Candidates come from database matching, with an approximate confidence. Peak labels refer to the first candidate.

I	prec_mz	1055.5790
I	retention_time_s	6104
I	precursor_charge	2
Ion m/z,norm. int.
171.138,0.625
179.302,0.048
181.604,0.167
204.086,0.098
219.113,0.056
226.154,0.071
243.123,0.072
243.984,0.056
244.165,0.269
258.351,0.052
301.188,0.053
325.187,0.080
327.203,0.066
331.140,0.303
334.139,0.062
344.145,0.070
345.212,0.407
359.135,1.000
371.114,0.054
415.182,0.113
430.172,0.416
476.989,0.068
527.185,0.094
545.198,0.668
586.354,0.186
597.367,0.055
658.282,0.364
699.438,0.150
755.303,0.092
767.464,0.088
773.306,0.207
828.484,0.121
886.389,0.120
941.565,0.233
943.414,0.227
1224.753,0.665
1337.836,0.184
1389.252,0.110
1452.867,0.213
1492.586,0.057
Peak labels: 244.165 y2 +PK, 345.212 y3 +T, 586.354 y6 +GAI, 699.438 y7 +L, 828.484 y8 +E, 941.565 y9 +I, 1224.753 y12 +GLL, 1337.836 y13 +I, 1452.867 y14 +D, 359.135 b4, 430.172 b5 +A, 545.198 b6 +D, 658.282 b7 +L, 773.306 b8 +D, 886.389 b9 +I, 943.414 b10 +G, 226.154 y2-H2O, 327.203 y3-H2O, 527.185 b6-H2O, 755.303 b8-H2O, 331.140 a4, 219.113 internal FA, 334.139 internal FAD, 344.145 internal DLD, 415.182 internal ADLD
Suggested sequence: GN(-17.03)GFADLDIGLLIELGAITPK
Confidence in the match: 70%
Alternative assignments: another sequence or form [30%]

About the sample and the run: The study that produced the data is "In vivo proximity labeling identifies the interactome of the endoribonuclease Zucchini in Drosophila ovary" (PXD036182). The analysed material came from Drosophila melanogaster. The sample: material: ovary; genotype: transgenic Zucchini-TurboID; treatment: bait: Zucchini-TurboID; extract: streptavidin-enriched biotinylated peptides. The peptides come from proteins digested with trypsin. Recorded with HCD fragmentation (instrument: Orbitrap Eclipse).